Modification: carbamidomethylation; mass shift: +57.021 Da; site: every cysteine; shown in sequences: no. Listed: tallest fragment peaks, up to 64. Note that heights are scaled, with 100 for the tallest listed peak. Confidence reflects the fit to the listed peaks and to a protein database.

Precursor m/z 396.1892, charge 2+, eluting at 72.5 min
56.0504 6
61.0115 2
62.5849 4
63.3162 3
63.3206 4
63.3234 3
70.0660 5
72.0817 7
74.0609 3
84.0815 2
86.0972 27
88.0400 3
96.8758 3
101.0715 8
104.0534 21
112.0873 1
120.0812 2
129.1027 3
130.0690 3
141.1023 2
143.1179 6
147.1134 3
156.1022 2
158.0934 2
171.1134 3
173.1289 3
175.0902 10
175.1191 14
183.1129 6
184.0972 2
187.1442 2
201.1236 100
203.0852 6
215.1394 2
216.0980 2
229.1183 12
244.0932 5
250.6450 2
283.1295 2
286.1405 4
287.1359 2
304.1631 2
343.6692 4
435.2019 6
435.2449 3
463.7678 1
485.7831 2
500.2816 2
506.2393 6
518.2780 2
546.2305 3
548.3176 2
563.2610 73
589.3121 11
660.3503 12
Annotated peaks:
  175.1191 y1 +R
  304.1631 y2 +E
  435.2019 y3 +M
  506.2393 y4 +A
  563.2610 y5 +G
  229.1183 b2 +DL
  286.1405 b3 +G
  158.0934 y1-NH3
  287.1359 y2-NH3
  546.2305 y5-NH3
  88.0400 a1
  201.1236 a2
  143.1179 internal LG-CO
  171.1134 internal LG
  175.0902 internal AM-CO
  203.0852 internal AM
  86.0972 immonium L/I
  104.0534 immonium M
  112.0873 immonium R-NH3
Best candidate: DLGAMER 99%
Modifications: none
Elemental formula: C31H54N10O12S
Theoretical neutral mass: 790.3643 Da
Precursor mass error: -0.6 ppm
Cleavages seen: 5 of 6
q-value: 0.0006
Order not shown by the fragments: D1-L2

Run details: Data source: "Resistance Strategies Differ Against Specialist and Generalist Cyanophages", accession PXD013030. Sample conditions: organism: Synechococcus; treatment: cyanophage infection. Proteins were digested with trypsin. Data were collected with HCD fragmentation on Q Exactive.